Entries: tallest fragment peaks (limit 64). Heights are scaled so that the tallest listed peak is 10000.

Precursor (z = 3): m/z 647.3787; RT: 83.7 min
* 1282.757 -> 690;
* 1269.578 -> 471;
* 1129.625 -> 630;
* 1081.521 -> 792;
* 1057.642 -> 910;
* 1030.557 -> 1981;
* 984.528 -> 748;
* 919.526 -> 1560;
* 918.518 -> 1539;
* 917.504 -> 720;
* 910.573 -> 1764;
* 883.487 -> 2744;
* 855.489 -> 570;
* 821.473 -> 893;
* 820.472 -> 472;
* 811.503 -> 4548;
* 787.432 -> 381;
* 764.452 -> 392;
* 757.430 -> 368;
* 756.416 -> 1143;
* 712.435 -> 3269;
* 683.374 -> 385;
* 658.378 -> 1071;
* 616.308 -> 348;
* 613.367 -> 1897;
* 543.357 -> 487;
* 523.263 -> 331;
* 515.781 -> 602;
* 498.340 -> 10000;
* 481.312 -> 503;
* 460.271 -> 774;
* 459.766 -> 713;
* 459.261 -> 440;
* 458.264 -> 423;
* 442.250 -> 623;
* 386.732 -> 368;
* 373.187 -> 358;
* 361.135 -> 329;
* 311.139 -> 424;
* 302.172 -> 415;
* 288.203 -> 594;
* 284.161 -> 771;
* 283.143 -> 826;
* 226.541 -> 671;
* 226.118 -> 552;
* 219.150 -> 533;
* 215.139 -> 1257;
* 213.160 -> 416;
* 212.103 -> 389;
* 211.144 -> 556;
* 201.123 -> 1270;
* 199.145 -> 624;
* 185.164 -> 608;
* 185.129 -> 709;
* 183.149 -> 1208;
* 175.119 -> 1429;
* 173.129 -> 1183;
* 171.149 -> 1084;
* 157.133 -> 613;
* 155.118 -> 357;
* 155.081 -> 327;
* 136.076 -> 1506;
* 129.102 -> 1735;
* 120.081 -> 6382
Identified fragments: {"120.081": "imm F", "171.149": "internal-VV-CO", "173.129": "a2", "175.119": "y1", "183.149": "internal-PL-CO", "199.145": "internal-VV", "201.123": "b2", "211.144": "internal-PL", "215.139": "internal-TL", "226.118": "internal-PQ", "284.161": "b3-H2O", "288.203": "y2", "302.172": "b3", "373.187": "internal-PQF", "442.250": "b8++", "458.264": "internal-TLKD", "481.312": "y4-NH3", "498.340": "y4", "515.781": "b9++", "613.367": "y5", "658.378": "b6", "712.435": "y6", "811.503": "y7", "855.489": "a8", "883.487": "b8", "910.573": "y8", "1030.557": "b9", "1057.642": "y9", "1129.625": "b10", "1282.757": "y11"}
Ranked matches:
1) LSTLKDPQFVVVDPLLR	very strong
Formula: C90H150N22O25; Precursor error: +0.0 ppm; Matched intensity: 69%; Cleavages seen: 11 of 16; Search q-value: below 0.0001; Source protein: Fervidolysin (fls, Q93LQ6); Observed mass: 1939.114 Da; Peptide ends: one end was not made by the enzyme

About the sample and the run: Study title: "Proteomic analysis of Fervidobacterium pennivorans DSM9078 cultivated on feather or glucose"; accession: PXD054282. Origin (species): Fervidobacterium pennivorans DSM 9078. The sample: strain: DSM 9078; genome: CP003260. The digest was prepared with trypsin. The instrument in this experiment was Orbitrap Exploris 480.